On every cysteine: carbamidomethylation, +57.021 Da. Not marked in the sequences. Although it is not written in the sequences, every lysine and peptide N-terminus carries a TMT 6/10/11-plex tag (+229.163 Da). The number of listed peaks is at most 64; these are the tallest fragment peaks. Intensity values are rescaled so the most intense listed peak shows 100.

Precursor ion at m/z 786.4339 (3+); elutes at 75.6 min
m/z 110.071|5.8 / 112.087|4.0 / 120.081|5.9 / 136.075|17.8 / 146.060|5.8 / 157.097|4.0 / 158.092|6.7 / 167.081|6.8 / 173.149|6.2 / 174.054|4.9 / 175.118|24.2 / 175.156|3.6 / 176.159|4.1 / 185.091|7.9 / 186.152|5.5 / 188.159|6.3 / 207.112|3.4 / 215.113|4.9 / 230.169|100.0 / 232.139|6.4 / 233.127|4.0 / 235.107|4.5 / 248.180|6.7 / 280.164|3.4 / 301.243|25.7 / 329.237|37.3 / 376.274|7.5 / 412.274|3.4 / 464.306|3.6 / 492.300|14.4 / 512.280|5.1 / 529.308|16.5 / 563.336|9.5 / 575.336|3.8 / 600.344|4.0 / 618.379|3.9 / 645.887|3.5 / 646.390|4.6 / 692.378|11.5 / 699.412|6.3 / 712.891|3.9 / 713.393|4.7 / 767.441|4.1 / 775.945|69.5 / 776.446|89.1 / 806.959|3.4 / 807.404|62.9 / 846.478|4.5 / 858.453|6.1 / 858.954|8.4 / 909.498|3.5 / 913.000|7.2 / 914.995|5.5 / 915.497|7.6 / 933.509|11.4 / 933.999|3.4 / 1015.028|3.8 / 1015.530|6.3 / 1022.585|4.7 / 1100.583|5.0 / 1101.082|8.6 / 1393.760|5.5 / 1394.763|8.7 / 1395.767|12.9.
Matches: {"VYAEDPYKSFGLPSIGR": "very strong"}
Modified residues: only the fixed ones
Formula: C104[13C]8H171N23[15N]2O30
Calculated mass: 2356.2833 Da
Precursor mass error: -1.4 ppm
Source protein: Propionyl-CoA carboxylase alpha chain, mitochondrial (Pcca, Q91ZA3)
Position in protein: 396-412
Organism: Mus musculus
Neutral mass: 2356.280 Da
Interpreted peaks: 112.087 immonium R-NH3, 120.081 immonium F, 136.075 immonium Y, 157.097 PS-CO internal, 158.092 y1-NH3, 167.081 PS-H2O internal, 175.118 y1, 185.091 PS internal, 207.112 YA-CO internal, 215.113 y2-NH3, 230.169 intact tag, 232.139 y2, 235.107 YA internal, 301.243 a1, 329.237 b1, 464.306 a2, 492.300 b2, 512.280 y5-NH3, 529.308 y5, 563.336 b3, 618.379 PYK internal, 645.887 y10^2+, 646.390 y10^2+ 13C, 692.378 b4, 699.412 y7, 712.891 b8^2+, 713.393 b8^2+ 13C, 775.945 y12^2+, 776.446 y12^2+ 13C, 807.404 b5, 846.478 y8, 858.453 b11^2+, 858.954 b11^2+ 13C, 909.498 PYKSFG internal, 914.995 b12^2+, 915.497 y9-H2O, 933.509 y9, 1015.028 y16^2+, 1015.530 y16^2+ 13C

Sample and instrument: This one is from Mus musculus. Recorded for this sample: material: CD4+ T cell blasts; extract: streptavidin affinity purification; mixed: p110δ-AviTag vs control pull-down, unstimulated vs TCR-stimulated. The protease used was trypsin. Acquisition details: instrument Q Exactive Plus, fragmentation HCD.